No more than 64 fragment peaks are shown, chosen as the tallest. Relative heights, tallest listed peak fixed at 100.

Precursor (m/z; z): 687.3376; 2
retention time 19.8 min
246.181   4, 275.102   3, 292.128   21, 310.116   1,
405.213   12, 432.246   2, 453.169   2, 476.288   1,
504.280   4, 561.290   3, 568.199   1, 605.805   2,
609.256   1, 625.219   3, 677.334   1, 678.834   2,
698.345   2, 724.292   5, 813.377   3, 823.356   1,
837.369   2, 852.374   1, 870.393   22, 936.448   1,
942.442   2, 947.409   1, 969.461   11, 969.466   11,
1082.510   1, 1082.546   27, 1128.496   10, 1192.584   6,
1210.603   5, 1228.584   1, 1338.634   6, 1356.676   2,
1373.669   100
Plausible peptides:
#1 YQIVGDHEADVK, 99%
PTMs: none | Calculated mass: 1372.6623 Da | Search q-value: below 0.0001
Annotated peaks: y2 = 246.181; b2-NH3 = 275.102; b2 = 292.128; internal GDH = 310.116; b3 = 405.213; y4 = 432.246; internal DHEA = 453.169; a4 = 476.288; b4 = 504.280; y5 = 561.290; y11++ = 605.805; y6 = 698.345; b7 = 813.377; y8-H2O = 852.374; y8 = 870.393; b8 = 942.442; y9 = 969.466; y10 = 1082.546; b10 = 1128.496; y11-H2O = 1192.584; y11 = 1210.603; precursor = 1373.669

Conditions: Organism(s): Caulobacter vibrioides NA1000. Cleaved with trypsin. The measurements were made on timsTOF Pro.